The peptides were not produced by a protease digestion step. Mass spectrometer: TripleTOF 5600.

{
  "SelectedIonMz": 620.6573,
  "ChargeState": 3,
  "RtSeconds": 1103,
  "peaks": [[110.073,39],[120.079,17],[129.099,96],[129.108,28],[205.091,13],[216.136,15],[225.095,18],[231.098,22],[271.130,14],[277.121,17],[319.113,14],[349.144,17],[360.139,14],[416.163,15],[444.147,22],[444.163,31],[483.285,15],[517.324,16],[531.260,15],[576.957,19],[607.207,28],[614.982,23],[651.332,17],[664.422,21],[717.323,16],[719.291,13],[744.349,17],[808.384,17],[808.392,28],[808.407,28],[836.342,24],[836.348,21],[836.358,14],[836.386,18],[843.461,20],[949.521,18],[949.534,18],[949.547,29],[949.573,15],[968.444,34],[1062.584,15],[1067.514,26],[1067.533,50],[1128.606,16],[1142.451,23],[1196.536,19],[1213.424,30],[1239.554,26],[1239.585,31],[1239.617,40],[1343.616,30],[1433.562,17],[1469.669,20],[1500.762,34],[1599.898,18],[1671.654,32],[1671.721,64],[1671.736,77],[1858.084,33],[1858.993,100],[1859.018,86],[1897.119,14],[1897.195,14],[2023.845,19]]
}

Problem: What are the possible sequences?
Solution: KDDSNHTIGVEFGSKII
Est. probability: 0.99
Runners-up: n/a

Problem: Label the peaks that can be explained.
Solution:
- immonium H, 110.073
- immonium F, 120.079
- a2, 216.136
- b6^2, 349.144
- y5, 517.324
- prec-NH3^3, 614.982
- y6, 664.422
- b14^2, 744.349
- b15^2, 808.392
- y9, 949.534
- b9, 968.444
- y10, 1062.584
- b10, 1067.514
- b11, 1196.536
- b12, 1343.616
- b14-H2O, 1469.669

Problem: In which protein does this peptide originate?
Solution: Ras-related protein Rab-4A (RAB4A, P20338), residues 39 to 55.

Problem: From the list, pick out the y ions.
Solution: y5, y6, y9 and y10.